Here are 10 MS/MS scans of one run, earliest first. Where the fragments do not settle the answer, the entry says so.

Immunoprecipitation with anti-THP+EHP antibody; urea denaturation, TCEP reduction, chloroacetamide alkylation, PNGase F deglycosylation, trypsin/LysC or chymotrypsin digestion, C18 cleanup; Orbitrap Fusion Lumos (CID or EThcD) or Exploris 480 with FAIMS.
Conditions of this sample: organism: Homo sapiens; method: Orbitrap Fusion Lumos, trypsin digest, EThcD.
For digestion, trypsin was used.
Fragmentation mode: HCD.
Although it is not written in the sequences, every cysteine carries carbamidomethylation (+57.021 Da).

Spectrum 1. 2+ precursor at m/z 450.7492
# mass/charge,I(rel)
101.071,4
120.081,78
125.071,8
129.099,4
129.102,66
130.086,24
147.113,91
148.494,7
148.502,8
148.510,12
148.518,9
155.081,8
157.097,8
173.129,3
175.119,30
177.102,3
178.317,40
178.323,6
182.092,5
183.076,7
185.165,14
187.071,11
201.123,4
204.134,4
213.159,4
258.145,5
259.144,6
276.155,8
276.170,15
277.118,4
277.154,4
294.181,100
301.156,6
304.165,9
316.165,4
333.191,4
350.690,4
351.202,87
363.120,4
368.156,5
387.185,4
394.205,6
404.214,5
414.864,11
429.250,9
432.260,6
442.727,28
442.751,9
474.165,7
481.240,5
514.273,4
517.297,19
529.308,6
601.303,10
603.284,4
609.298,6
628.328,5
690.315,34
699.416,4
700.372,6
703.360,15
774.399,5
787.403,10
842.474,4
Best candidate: ISVSHTTR
Posterior probability: 85%
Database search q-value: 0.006
Observed mass: 899.484 Da
Residues whose order the peaks leave open: H5-T6
Peaks accounted for:
mz,ion
175.119,y1
276.170,y2
514.273,y4
601.303,y5
301.156,y5^2
700.372,y6
350.690,y6^2
787.403,y7
394.205,y7^2
201.123,b2
304.165,b6-H2O^2
173.129,a2

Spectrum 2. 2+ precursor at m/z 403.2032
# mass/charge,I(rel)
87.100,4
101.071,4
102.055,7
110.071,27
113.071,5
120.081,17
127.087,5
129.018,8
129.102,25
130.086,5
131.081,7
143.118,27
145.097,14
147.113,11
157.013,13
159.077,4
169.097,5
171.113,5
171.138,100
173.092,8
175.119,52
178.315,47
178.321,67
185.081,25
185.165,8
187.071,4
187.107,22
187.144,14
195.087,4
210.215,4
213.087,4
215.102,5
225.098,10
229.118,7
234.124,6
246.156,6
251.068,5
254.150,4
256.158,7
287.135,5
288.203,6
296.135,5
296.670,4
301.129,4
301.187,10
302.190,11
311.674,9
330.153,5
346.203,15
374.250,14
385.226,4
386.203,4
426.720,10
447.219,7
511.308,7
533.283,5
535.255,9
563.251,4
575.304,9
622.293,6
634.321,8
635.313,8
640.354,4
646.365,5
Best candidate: no confident match
Observed mass: 804.392 Da

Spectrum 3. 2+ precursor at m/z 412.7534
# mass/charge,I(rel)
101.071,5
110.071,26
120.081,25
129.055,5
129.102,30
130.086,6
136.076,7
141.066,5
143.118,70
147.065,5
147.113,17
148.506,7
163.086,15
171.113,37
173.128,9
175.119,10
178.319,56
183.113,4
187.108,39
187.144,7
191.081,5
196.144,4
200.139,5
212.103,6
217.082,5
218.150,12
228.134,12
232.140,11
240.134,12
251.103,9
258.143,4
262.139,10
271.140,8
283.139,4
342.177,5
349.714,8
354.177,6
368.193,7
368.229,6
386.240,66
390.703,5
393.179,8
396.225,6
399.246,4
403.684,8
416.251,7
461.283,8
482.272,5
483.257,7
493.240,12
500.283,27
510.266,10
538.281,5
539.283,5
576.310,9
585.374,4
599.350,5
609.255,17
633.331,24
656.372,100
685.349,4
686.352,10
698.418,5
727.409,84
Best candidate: PAAAKPAAK
Posterior probability: 60%
Observed mass: 823.492 Da
Peaks accounted for:
mz,ion
147.113,y1
218.150,y2
386.240,y4
585.374,y6
240.134,b3
129.102,y1-H2O
130.086,y1-NH3
200.139,y2-H2O
368.229,y4-H2O

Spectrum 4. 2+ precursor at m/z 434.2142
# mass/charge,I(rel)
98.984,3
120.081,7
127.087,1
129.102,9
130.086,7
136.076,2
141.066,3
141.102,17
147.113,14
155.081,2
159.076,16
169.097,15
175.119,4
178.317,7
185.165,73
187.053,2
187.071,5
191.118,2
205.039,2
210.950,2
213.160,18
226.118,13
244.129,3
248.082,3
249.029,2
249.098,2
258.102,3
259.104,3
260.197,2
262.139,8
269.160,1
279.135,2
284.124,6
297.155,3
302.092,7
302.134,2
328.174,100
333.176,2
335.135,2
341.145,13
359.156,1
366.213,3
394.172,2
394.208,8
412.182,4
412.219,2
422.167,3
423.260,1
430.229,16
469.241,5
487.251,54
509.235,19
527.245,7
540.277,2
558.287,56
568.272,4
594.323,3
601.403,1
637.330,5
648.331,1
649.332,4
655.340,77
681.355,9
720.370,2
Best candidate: DASGNYLK
Posterior probability: 90%
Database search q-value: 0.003
Observed mass: 866.414 Da
Residues whose order the peaks leave open: D1-A2, G4-N5
Peaks accounted for:
mz,ion
147.113,y1
260.197,y2
423.260,y3
594.323,y5
681.355,y6
187.071,b2
129.102,y1-H2O
130.086,y1-NH3
159.076,a2
136.076,imm(Y)

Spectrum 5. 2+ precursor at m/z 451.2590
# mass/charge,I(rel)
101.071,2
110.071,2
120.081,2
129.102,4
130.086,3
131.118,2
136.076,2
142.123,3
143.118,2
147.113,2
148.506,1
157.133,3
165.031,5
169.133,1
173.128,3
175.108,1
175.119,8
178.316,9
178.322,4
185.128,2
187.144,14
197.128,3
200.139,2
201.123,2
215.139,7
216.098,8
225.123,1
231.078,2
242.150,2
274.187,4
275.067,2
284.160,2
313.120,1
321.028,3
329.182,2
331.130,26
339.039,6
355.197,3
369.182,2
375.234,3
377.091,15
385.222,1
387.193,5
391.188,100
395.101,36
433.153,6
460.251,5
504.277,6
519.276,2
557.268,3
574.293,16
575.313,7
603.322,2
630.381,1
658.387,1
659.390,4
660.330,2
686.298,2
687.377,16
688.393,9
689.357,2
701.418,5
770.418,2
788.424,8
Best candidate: LTINGEVR
Posterior probability: 85%
Could also be: LTLNGEVR (10%)
Leucine and isoleucine cannot be told apart here.
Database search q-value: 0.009
Observed mass: 900.503 Da
Residues whose order the peaks leave open: G5-E6
Peaks accounted for, taking the likeliest candidate:
mz,ion
175.119,y1
274.187,y2
460.251,y4
574.293,y5
687.377,y6
788.424,y7
215.139,b2
385.222,y3-H2O
557.268,y5-NH3
770.418,y7-H2O
197.128,b2-H2O
187.144,a2
Likely also present: TNLAESLR/2 at m/z 452.25, with b2 216.098, b3 329.182, y3 375.234, y4 504.277, y5 575.313, y6 688.393

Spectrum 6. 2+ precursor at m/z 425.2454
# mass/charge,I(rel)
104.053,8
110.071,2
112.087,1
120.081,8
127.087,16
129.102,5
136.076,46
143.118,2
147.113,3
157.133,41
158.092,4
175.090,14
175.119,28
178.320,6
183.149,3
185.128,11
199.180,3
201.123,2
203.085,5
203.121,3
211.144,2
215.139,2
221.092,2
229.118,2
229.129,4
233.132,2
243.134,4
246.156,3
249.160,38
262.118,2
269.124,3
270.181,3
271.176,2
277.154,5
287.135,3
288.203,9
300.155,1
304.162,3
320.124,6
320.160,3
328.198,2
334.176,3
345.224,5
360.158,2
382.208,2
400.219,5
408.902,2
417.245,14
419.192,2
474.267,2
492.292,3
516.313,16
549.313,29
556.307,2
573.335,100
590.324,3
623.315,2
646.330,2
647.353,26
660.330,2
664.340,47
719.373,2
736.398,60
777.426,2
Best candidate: IYGVLER
Posterior probability: 90%
Observed mass: 848.476 Da
Residues whose order the peaks leave open: none
Peaks accounted for:
mz,ion
175.119,y1
304.162,y2
417.245,y3
516.313,y4
573.335,y5
736.398,y6
277.154,b2
334.176,b3
158.092,y1-NH3
287.135,y2-NH3
400.219,y3-NH3
556.307,y5-NH3
719.373,y6-NH3
249.160,a2
215.139,int(LE-CO)
221.092,int(YG)
243.134,int(LE)
270.181,int(GVL)
320.160,int(YGV)
112.087,imm(R-NH3)
136.076,imm(Y)

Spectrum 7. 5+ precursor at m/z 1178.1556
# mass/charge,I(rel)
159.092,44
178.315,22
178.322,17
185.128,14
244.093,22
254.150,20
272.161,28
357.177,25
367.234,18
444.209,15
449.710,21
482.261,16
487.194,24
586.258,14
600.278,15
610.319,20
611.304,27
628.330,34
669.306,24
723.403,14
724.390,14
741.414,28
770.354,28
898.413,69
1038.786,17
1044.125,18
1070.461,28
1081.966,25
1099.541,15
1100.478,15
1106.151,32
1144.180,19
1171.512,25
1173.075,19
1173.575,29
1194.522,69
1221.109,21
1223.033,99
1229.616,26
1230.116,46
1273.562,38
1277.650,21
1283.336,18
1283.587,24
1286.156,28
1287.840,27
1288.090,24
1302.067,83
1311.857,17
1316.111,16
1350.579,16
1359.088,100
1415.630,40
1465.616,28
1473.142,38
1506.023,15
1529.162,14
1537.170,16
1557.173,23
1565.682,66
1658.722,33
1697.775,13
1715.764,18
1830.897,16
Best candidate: no peptide assigned
Observed mass: 5885.742 Da

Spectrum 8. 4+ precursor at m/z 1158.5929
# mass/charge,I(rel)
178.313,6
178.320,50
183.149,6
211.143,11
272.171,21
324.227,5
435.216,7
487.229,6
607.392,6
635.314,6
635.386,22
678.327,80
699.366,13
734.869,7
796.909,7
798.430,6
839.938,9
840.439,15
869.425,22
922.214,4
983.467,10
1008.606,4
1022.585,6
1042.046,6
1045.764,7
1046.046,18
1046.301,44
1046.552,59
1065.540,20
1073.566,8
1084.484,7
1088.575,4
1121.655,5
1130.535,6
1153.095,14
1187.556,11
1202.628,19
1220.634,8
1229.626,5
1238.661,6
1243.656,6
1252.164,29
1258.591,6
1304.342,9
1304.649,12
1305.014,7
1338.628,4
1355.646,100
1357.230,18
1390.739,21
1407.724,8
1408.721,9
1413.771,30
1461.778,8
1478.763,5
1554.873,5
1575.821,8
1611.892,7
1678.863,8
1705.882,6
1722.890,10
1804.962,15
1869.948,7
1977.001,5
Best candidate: not identified
Observed mass: 4630.342 Da

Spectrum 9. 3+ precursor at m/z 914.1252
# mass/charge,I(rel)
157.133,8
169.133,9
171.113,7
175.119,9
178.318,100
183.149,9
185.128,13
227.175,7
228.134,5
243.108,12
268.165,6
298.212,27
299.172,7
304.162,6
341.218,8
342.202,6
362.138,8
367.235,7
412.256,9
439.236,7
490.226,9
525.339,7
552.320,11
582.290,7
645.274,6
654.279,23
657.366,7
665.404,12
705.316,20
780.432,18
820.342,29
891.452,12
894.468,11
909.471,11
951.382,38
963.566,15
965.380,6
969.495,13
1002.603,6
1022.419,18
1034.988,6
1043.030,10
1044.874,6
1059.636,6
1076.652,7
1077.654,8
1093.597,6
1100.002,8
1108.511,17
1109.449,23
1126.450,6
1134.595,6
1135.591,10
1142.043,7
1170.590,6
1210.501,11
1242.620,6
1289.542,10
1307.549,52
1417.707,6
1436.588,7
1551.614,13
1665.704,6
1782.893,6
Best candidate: ALLLNPPMLLLDEPTSAMDNTGEER
Posterior probability: 99%
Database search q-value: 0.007
Observed mass: 2739.354 Da
Residues whose order the peaks leave open: A1-L2, L4-N5, P6-L9, N20-T21, G22-E23
Peaks accounted for:
mz,ion
175.119,y1
304.162,y2
490.226,y4
705.316,y6
820.342,y7
951.382,y8
1022.419,y9
1109.449,y10
1210.501,y11
1307.549,y12
654.279,y12^2
1436.588,y13
1551.614,y14
1108.511,y20^2
185.128,b2
298.212,b3
525.339,b5
963.566,b9
1076.652,b10
1289.542,y12-H2O
645.274,y12-H2O^2
1100.002,y20-NH3^2
157.133,a2
227.175,int(LL)
228.134,int(LN)
341.218,int(LLN)
342.202,int(LLD)
439.236,int(PPML)
552.320,int(PPMLL)
665.404,int(PPMLLL)
1077.654,b10 iso1

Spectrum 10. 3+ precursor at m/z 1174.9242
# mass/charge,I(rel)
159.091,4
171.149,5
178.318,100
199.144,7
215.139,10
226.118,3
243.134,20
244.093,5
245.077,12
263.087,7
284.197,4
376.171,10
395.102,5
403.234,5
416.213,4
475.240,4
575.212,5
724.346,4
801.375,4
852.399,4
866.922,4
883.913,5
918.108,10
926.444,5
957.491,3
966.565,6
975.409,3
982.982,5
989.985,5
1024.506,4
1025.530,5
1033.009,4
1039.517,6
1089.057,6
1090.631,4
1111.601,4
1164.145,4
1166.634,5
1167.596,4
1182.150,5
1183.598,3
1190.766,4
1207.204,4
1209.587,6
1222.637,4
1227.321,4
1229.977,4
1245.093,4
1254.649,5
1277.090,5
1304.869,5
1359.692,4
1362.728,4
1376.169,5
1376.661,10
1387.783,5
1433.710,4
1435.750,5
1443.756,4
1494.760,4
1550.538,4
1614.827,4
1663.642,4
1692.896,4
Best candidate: VVFGPYSGSNTVKVDGEDLLVMAENEILAVLED
Posterior probability: 90%
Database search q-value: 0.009
Observed mass: 3521.751 Da
Residues whose order the peaks leave open: F3-G4, P5-V14, D15-D18, M22-E26, I27-A29, E32-D33
Peaks accounted for:
mz,ion
263.087,y2
376.171,y3
475.240,y4
199.144,b2
403.234,b4
1435.750,b14
926.444,b18^2
982.982,b19^2
1039.517,b20^2
1089.057,b21^2
1376.169,b26^2
245.077,y2-H2O
171.149,a2
1376.661,b26^2 iso1